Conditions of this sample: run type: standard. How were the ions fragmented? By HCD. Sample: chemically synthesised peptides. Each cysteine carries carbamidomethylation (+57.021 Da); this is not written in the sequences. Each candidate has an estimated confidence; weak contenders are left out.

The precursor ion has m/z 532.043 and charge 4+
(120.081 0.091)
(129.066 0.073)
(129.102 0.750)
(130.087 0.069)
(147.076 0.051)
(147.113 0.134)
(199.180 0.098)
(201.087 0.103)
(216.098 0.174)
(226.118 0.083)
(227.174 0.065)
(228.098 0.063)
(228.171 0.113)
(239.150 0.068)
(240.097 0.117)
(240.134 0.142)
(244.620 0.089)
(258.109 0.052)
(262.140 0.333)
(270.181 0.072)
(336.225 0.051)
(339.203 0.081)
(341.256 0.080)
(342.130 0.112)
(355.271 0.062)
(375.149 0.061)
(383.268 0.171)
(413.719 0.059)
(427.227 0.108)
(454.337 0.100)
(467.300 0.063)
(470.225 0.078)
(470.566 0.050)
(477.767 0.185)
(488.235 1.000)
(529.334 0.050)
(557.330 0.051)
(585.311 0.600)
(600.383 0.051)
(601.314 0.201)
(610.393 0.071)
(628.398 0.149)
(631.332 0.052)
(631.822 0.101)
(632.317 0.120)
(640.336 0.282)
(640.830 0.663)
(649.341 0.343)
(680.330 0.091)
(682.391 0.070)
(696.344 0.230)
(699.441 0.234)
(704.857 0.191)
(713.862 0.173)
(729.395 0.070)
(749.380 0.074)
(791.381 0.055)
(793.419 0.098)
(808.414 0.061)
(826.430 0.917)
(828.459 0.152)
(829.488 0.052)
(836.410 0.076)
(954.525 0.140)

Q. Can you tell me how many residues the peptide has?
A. 19 residues long.

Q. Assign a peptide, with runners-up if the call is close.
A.
* VKLLSSAEQSQKPQLPEDK (0.99)

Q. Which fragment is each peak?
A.
129.102	y1-H2O
130.087	y1-NH3
147.113	y1
199.180	internal LL-CO
201.087	internal AE
216.098	internal QS
226.118	internal PQ
227.174	internal LL
228.171	b2
240.097	internal EQ-H2O
244.620	y4(2+)
258.109	internal EQ
262.140	y2
339.203	internal PQL
341.256	b3
342.130	internal PED
355.271	internal KLL
375.149	internal SSAE
413.719	y7(2+)
454.337	b4
467.300	internal KPQL
470.225	y4-H2O
477.767	y8(2+)
488.235	y4
585.311	y10(2+)
601.314	y5
610.393	b6-H2O
628.398	b6
640.336	y11-H2O(2+)
640.830	y11-NH3(2+)
649.341	y11(2+)
699.441	b7
704.857	y12-H2O(2+)
713.862	y12(2+)
749.380	y13(2+)
808.414	y7-H2O
826.430	y7
836.410	y15(2+)
954.525	y8

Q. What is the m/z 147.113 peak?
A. m/z 147.113 is y1: the last residue (K), charge 1+.